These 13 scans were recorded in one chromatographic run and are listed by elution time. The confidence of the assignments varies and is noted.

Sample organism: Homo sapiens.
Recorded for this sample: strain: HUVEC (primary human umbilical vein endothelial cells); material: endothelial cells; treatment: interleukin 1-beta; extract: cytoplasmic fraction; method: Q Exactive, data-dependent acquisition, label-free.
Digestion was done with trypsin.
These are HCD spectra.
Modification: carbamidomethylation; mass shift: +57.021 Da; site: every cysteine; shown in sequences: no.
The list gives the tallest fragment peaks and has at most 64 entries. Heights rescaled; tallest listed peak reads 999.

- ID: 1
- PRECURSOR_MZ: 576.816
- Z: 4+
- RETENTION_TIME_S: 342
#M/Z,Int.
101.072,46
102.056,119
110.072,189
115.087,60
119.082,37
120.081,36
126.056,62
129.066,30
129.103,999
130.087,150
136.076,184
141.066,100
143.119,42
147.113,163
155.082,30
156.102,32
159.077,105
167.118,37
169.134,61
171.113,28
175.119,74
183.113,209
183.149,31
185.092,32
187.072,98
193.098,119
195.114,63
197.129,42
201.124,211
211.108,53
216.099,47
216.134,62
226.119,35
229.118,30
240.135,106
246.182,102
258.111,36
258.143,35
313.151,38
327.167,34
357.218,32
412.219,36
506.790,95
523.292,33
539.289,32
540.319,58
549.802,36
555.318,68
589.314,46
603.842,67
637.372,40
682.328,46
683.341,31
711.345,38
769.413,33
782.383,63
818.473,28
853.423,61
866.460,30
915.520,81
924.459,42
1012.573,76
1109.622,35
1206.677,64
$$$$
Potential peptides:
- EVDSKPVSQKPPPPSEKVEVK, probability 90%
Mods: none
Residues whose order the peaks leave open: E1-V2, D3-K10, S15-E19
Peaks accounted for:
mz,ion
129.10,y(1)-H2O
201.12,a(2)
147.11,y(1)
130.09,y(1)-NH3
102.06,a(1)
246.18,y(2)
506.79,y(9)++
915.52,y(8)
1012.57,y(9)
555.32,y(10)++
603.84,y(11)++
1206.68,y(11)
540.32,internal PVSQK
211.11,b(2)-H2O
101.07,immonium Q
589.31,b(11)-H2O++
637.37,internal PVSQKP
549.80,b(10)++
412.22,internal PVSQ
1109.62,y(10)
357.22,y(3)-H2O
229.12,b(2)
818.47,y(7)

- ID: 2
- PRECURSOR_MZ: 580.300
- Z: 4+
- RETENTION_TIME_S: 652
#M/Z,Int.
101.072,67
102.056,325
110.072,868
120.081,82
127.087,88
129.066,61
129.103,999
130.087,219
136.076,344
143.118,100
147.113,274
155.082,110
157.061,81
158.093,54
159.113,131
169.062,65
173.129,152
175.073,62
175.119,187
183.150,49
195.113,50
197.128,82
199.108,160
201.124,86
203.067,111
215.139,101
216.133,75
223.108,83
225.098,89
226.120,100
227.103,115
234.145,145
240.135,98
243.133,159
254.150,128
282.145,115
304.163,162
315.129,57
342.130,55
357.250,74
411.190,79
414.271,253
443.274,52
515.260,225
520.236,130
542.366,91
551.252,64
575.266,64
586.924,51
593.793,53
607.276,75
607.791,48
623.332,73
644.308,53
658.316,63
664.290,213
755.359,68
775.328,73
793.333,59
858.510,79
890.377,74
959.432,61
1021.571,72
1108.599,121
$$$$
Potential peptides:
- LSDSNKENALHSYSTQKGPLK with an M+1 precursor, probability 90%
Mods: none
Residues whose order the peaks leave open: L1-S2, D3-L10, S14-Q16, P19-L20
Peaks accounted for:
mz,ion
129.10,y(1)-H2O
110.07,immonium H
136.08,immonium Y
102.06,immonium E
147.11,y(1)
414.27,y(4)
130.09,y(1)-NH3
173.13,a(2)
1108.60,y(10)
542.37,y(5)
201.12,b(2)
858.51,y(8)
357.25,y(3)
623.33,y(11)++
1021.57,y(9)
101.07,immonium Q
315.13,internal ENA

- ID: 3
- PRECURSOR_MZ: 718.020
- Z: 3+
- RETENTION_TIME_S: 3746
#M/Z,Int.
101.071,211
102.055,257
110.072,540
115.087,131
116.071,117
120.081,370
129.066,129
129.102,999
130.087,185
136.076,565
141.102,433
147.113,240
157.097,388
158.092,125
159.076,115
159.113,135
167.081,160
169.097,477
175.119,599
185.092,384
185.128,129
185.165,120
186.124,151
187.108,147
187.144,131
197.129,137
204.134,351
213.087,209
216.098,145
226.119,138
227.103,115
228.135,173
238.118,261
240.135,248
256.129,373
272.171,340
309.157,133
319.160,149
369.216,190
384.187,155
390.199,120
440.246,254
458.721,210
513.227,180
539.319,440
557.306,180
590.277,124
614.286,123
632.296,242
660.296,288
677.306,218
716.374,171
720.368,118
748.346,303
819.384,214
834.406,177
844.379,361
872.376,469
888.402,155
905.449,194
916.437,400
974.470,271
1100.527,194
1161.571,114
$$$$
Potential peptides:
- VPSALAPASQ[Deamidated]EPSPAASAEADGK, probability 85%
- VPSALAPASQEPSPAASAEADGK with an M+1 precursor, probability 15%
Deamidation and a 13C precursor both add about 1 Da.
Mods: deamidation on Q10
Residues whose order the peaks leave open: V1-P2, S3-A6, P7-E11, P12-S13, A18-E19
Peaks accounted for for the first candidate:
mz,ion
129.10,y(1)-H2O
539.32,b(6)
916.44,y(10)
256.13,internal PSA
204.13,y(2)
748.35,y(8)
238.12,internal PSA-H2O
102.06,immonium E
440.25,internal PSALA
240.14,internal APA
147.11,y(1)
677.31,y(7)
819.38,y(9)
458.72,y(10)++
1100.53,y(12)
130.09,y(1)-NH3
186.12,y(2)-H2O
319.16,y(3)
187.11,y(2)-NH3
197.13,b(2)
590.28,y(6)
390.20,y(4)

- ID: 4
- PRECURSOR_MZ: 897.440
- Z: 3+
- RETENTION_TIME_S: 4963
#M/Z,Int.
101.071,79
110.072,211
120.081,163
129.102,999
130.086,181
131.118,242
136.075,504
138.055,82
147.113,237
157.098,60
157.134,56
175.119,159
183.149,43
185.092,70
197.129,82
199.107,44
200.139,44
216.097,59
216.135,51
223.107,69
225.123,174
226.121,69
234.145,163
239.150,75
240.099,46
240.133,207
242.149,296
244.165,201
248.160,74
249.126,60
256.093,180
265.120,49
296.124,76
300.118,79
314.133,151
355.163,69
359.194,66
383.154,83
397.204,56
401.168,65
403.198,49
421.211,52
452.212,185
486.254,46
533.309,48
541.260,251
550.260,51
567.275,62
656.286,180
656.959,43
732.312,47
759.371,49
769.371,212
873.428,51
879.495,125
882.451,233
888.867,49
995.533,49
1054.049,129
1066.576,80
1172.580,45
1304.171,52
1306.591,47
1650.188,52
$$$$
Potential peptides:
- IQKYEEAEKDCTQAILLDGSYSK with an M+1 precursor, probability 90%
Mods: only the fixed ones
Residues whose order the peaks leave open: I1-Q2, K3-Y4, E5-Q13, G19-S20
Peaks accounted for:
mz,ion
129.10,y(1)-H2O
136.08,immonium Y
242.15,b(2)
541.26,y(5)
147.11,y(1)
882.45,y(8)
769.37,y(7)
130.09,y(1)-NH3
656.29,y(6)
225.12,b(2)-NH3
234.15,y(2)
1066.58,y(10)
101.07,immonium Q
397.20,y(3)
216.14,y(2)-H2O
995.53,y(9)
533.31,b(4)
199.11,y(3)++

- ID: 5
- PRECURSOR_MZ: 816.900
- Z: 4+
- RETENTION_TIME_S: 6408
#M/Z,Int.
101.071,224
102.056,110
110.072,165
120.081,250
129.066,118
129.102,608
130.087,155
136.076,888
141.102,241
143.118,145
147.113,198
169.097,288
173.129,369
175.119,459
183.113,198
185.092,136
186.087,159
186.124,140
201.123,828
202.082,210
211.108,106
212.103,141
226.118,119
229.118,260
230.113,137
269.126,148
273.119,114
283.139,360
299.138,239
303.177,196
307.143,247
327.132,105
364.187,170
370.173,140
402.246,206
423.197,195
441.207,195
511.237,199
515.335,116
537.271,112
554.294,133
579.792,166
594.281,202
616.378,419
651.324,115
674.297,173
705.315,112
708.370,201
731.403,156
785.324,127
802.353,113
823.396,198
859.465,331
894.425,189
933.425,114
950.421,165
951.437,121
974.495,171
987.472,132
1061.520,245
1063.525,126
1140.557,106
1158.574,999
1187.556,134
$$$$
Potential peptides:
- ISNSATYSGSVAPANSALGQTQPSDQDTLVQR with an M+1 precursor, probability 90%
Mods: none
Residues whose order the peaks leave open: I1-S2, N3-A12, P13-Q22
Peaks accounted for:
mz,ion
1158.57,y(10)
136.08,immonium Y
201.12,b(2)
175.12,y(1)
616.38,y(5)
173.13,a(2)
283.14,internal PAN
859.47,y(7)
169.10,internal AP
1061.52,y(9)
141.10,internal AP-CO
101.07,immonium Q
202.08,internal SN
402.25,y(3)
183.11,b(2)-H2O
303.18,y(2)
441.21,internal PANSA
974.50,y(8)
579.79,y(10)++
950.42,b(10)-H2O
186.09,internal AN
731.40,y(6)
212.10,internal QT-H2O
370.17,internal PANS
230.11,internal QT
185.09,internal PS
554.29,internal PANSAL
1063.53,y(20)++
226.12,internal QP
515.34,y(4)
273.12,internal NSA
1140.56,y(10)-H2O

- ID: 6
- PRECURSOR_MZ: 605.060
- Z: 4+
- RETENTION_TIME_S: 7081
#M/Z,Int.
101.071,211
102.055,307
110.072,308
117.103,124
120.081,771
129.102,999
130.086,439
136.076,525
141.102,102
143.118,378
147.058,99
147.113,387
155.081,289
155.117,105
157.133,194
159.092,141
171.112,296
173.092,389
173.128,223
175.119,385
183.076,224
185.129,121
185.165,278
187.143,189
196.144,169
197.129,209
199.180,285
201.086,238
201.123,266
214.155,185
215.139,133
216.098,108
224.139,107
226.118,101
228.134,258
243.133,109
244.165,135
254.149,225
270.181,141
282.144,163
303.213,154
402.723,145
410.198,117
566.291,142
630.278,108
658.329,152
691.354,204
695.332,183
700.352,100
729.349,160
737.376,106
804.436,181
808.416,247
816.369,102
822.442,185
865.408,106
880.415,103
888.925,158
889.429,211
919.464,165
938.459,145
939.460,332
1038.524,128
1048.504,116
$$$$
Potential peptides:
- EAVQLVNTREEVEDLCRLDK with an M+1 precursor, probability 90%
Mods: only the fixed ones
Residues whose order the peaks leave open: E1-A2, V3-L5, N7-V12, C16-D19
Peaks accounted for:
mz,ion
129.10,y(1)-H2O
130.09,y(1)-NH3
173.09,a(2)
147.11,y(1)
102.06,a(1)
201.09,b(2)
183.08,b(2)-H2O
101.07,immonium Q
889.43,y(14)++ isotope
691.35,y(5)
804.44,y(6)
919.46,y(7)
282.14,b(3)-H2O
888.93,y(14)++
402.72,y(6)++
938.46,y(15)++
410.20,b(4)-H2O
1048.50,y(8)
737.38,b(7)-NH3
880.42,y(14)-NH3++

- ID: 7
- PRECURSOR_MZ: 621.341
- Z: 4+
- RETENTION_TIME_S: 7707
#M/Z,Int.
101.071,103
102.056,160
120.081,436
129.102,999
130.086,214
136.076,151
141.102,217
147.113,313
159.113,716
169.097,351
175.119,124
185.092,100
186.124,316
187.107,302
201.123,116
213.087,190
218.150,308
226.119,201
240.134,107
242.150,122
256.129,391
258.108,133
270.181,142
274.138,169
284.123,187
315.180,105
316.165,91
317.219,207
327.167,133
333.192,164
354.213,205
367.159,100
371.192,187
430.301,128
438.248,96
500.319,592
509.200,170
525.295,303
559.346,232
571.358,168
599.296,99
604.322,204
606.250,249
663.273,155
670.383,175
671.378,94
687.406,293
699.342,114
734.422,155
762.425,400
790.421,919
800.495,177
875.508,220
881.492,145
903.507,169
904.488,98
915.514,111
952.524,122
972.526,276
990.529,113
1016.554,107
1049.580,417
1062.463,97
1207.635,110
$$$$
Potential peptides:
- [Acetyl]-AAPRPSPAISVSVSAPAFYAPQKK, probability 99%
Mods: acetylation on the N-terminus
Residues whose order the peaks leave open: A1-A2, P3-R4, P5-A8, V11-V13, S14-A15, P21-K23
Peaks accounted for:
mz,ion
129.10,y(1)-H2O
790.42,b(8)
500.32,y(4)
120.08,immonium F
1049.58,y(9)
762.43,a(8)
256.13,internal SPA
147.11,y(1)
525.30,y(9)++
972.53,b(10)-H2O
875.51,a(9)
130.09,y(1)-NH3
354.21,internal PQK
604.32,y(11)++
903.51,b(9)
274.14,internal SVS
571.36,y(5)
734.42,y(6)
136.08,immonium Y
881.49,y(7)
327.17,internal SAPA
242.15,y(4)-NH3++
952.52,y(8)
990.53,b(10)
1207.64,y(11)
240.13,internal APA
101.07,immonium Q
185.09,b(2)
438.25,b(4)
316.17,internal PAF

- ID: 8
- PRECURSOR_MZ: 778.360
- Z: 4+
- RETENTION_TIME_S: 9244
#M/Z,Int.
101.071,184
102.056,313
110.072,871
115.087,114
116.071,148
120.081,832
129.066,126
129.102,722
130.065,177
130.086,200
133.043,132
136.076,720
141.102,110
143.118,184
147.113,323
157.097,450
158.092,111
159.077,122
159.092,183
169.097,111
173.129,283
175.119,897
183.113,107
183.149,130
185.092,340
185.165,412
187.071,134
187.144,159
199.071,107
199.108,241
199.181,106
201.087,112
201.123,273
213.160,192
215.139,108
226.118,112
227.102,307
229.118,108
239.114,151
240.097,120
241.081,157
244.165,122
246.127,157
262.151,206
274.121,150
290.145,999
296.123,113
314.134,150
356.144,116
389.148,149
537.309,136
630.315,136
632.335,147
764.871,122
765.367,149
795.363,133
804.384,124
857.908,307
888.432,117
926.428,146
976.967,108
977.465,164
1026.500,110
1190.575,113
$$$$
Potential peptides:
- SPEEQ[Deamidated]CLDVVTHWIQEGEEGRPKDDR, probability 55%
- SPEEQCLDVVTHWIQEGEEGRPKDDR with an M+1 precursor, probability 35%
Deamidation and a 13C precursor both add about 1 Da.
Peaks accounted for for the first candidate:
mz,ion
290.15,y(2)
175.12,y(1)
110.07,immonium H
157.10,a(2)
185.09,b(2)
102.06,immonium E
857.91,y(14)++
101.07,immonium Q
159.09,immonium W
977.47,y(16)++ isotope
314.13,b(3)
765.37,y(13)++ isotope
389.15,internal CLD
926.43,y(15)++
630.32,y(5)
133.04,immonium C(cam)
764.87,y(13)++
356.14,internal PEE
296.12,b(3)-H2O
158.09,y(1)-NH3
1026.50,y(17)++
976.97,y(16)++

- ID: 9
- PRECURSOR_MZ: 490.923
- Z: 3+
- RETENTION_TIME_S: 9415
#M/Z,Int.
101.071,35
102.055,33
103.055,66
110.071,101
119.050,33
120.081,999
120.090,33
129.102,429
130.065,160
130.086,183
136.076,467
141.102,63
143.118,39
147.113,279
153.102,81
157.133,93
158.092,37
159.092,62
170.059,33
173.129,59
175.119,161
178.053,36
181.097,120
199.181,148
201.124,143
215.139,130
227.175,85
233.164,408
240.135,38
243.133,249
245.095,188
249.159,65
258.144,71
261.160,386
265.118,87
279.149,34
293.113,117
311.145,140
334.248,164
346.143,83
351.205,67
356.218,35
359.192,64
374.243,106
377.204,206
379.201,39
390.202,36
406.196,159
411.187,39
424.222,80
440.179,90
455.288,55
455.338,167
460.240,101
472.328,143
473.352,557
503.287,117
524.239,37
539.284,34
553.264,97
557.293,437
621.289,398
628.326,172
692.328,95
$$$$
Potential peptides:
- FLLEYIAPM[Oxidation]TEK, probability 99%
Mods: oxidation on M9
Residues whose order the peaks leave open: F1-L2, Y5-I6, T10-E11
Peaks accounted for:
mz,ion
120.08,immonium F
136.08,immonium Y
557.29,y(5)-CH4SO
129.10,y(1)-H2O
233.16,a(2)
621.29,y(5)
261.16,b(2)
147.11,y(1)
243.13,internal LE
377.20,y(3)
245.10,internal PM[Oxidation]
130.09,y(1)-NH3
628.33,y(6)-CH4SO
406.20,internal LEY
199.18,internal LL-CO
311.15,y(5)++
215.14,internal LE-CO
503.29,b(4)
293.11,internal EY
374.24,b(3)
460.24,y(4)-CH4SO
692.33,y(6)
265.12,internal EY-CO
227.18,internal LL
346.14,internal PM[Oxidation]T
258.14,y(2)-H2O
359.19,y(3)-H2O
524.24,y(4)
356.22,internal LLE
279.15,y(5)-CH4SO++
102.06,immonium E

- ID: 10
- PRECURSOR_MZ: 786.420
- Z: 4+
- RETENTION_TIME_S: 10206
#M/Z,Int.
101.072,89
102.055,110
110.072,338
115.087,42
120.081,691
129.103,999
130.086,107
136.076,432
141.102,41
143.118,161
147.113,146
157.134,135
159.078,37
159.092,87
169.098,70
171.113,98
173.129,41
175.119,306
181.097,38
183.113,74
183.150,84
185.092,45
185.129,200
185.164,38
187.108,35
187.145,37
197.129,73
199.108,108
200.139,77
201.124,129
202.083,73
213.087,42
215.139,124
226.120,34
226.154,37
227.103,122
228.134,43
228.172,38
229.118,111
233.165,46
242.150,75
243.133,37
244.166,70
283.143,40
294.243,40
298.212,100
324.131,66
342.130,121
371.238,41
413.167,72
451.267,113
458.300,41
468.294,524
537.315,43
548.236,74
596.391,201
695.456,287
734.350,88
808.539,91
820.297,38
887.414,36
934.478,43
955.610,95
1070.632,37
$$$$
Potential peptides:
- IAILHENFTTVKPEDAYEDFIVKPPVR with an M+1 precursor, probability 65%
- IAILHEN[Deamidated]FTTVKPEDAYEDFIVKPPVR, probability 20%
Deamidation and a 13C precursor both add about 1 Da.
Peaks accounted for for the first candidate:
mz,ion
120.08,immonium F
468.29,y(4)
136.08,immonium Y
110.07,immonium H
175.12,y(1)
695.46,y(6)
596.39,y(5)
185.13,b(2)
157.13,a(2)
201.12,internal TV
227.10,internal PE
342.13,internal PED
451.27,y(4)-NH3
102.06,immonium E
199.11,internal PE-CO
298.21,b(3)
955.61,y(8)
808.54,y(7)
183.11,internal TV-H2O
197.13,internal PV
413.17,internal PEDA
173.13,internal TV-CO
371.24,y(3)
228.17,internal VK
1070.63,y(9)
226.15,internal KP

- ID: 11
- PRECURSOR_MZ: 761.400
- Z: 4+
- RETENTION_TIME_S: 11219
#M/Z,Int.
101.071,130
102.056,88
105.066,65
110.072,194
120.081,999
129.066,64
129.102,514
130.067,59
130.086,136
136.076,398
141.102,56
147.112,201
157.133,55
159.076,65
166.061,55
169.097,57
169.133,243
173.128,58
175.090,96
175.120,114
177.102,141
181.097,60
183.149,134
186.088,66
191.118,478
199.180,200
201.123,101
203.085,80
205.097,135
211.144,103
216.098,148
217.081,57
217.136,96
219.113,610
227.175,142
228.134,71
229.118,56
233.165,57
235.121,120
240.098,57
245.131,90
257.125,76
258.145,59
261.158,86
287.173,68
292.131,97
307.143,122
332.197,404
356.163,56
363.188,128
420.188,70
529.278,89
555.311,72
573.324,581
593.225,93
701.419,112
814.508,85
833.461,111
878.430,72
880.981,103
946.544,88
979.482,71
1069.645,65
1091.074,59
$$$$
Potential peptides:
- AFLLMASQYQQPHENDVAALLKPISEK with an M+1 precursor, probability 85%
Mods: none
Residues whose order the peaks leave open: A1-F2, L4-Q11, H13-L20, P23-I24, S25-E26
Peaks accounted for:
mz,ion
120.08,immonium F
219.11,b(2)
573.32,y(5)
129.10,y(1)-H2O
191.12,a(2)
332.20,b(3)
136.08,immonium Y
147.11,y(1)
199.18,internal LL-CO
110.07,immonium H
216.10,internal SQ
227.18,internal LL
130.09,y(1)-NH3
183.15,internal PI-CO
101.07,immonium Q
363.19,y(3)
701.42,y(6)
880.98,y(16)++
211.14,internal PI
201.12,internal IS
292.13,internal QY
175.09,internal MA-CO
217.14,internal LM-CO
245.13,internal LM
102.06,immonium E
261.16,internal FL
814.51,y(7)
203.09,internal MA
257.13,internal QQ
555.31,y(15)+++
420.19,internal QYQ
159.08,internal AS
130.07,y(2)-NH3++
258.15,y(2)-H2O
173.13,internal IS-CO
217.08,internal SE
233.17,internal FL-CO

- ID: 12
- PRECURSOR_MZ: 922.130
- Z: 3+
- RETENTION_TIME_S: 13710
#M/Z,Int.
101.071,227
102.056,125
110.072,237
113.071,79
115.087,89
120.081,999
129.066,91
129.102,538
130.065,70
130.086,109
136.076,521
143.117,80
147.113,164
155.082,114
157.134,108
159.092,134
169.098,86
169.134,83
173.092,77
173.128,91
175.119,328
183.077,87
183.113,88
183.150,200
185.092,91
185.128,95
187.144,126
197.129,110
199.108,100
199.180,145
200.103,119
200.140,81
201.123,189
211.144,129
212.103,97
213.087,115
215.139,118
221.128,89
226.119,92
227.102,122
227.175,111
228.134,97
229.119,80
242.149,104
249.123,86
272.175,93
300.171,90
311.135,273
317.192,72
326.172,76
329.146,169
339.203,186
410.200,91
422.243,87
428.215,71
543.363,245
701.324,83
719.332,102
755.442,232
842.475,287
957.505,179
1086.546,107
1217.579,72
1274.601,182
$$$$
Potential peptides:
- EAQVQYPLQTFAIGMEDSPDLLAAR with an M+1 precursor, probability 90%
Mods: none
Residues whose order the peaks leave open: E1-Q3, Q5-Y6, P7-I13, P19-D20
Peaks accounted for:
mz,ion
120.08,immonium F
136.08,immonium Y
175.12,y(1)
842.48,y(8)
311.14,b(3)-H2O
543.36,y(5)
755.44,y(7)
101.07,immonium Q
183.15,internal PL-CO
201.12,internal DL-CO
339.20,internal PLQ
1274.60,y(12)
957.51,y(9)
329.15,b(3)
199.18,internal LL-CO
211.14,internal PL
102.06,a(1)
200.10,internal AQ
213.09,internal PD
227.18,internal LL
157.13,internal AI-CO
1086.55,y(10)
242.15,internal LQ
719.33,b(6)
228.13,internal QV
185.13,internal AI
410.20,b(4)-H2O
185.09,internal SP
300.17,y(3)-NH3
221.13,internal TF-CO
183.08,b(2)-H2O
249.12,internal TF
701.32,b(6)-H2O
200.14,internal QV-CO
229.12,internal DL
173.09,a(2)
326.17,internal PDL
1217.58,y(11)
317.19,y(3)
428.22,b(4)

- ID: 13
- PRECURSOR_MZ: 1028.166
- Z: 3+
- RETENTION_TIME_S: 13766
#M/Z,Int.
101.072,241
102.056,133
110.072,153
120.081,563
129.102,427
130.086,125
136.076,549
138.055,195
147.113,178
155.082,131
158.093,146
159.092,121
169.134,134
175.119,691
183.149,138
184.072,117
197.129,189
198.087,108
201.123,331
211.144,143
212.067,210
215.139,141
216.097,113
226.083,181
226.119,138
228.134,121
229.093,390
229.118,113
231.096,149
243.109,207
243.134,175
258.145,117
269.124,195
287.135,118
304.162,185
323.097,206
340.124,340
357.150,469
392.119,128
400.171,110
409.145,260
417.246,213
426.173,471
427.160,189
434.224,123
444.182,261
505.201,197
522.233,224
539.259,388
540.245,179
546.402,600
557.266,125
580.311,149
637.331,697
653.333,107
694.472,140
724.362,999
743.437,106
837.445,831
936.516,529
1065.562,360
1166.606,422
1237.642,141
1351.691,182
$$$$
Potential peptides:
- NNQSIIFENNQADLENATEVLSGYLER with an M+1 precursor, probability 90%
Mods: none
Residues whose order the peaks leave open: I6-E15
Peaks accounted for:
mz,ion
724.36,y(6)
837.45,y(7)
637.33,y(5)
175.12,y(1)
120.08,immonium F
136.08,immonium Y
936.52,y(8)
426.17,b(4)-H2O
357.15,b(3)
1166.61,y(10)
229.09,b(2)
539.26,b(5)-H2O
1065.56,y(9)
340.12,b(3)-NH3
201.12,internal SI
444.18,b(4)
101.07,immonium Q
417.25,y(3)
212.07,b(2)-NH3
243.11,internal NQ
505.20,internal FENN
427.16,b(4)-NH3
304.16,y(2)
1351.69,y(12)
540.25,b(5)-NH3
243.13,internal LE
580.31,y(4)
231.10,internal TE
158.09,y(1)-NH3
1237.64,y(11)
215.14,internal LE-CO
102.06,immonium E
557.27,b(5)
287.14,y(2)-NH3
258.15,internal LSG
229.12,internal DL
216.10,internal QS
198.09,internal QS-H2O